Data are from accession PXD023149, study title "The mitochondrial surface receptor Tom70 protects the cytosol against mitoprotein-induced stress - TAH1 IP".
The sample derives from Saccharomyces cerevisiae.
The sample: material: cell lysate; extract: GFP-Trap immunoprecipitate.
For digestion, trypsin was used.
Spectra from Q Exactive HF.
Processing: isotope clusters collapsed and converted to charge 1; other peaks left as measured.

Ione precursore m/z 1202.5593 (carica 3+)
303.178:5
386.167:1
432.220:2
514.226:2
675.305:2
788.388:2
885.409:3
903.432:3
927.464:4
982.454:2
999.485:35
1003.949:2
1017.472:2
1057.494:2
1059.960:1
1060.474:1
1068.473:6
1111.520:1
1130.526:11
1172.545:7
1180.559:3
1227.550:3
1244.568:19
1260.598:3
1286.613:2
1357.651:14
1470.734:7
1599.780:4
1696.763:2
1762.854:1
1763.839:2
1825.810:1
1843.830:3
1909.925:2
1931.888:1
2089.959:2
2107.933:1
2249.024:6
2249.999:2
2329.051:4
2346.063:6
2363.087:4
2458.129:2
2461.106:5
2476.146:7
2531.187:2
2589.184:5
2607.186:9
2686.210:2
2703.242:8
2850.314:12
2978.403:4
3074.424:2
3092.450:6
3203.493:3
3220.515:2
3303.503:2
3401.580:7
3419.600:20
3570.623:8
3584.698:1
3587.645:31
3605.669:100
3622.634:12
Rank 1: unknown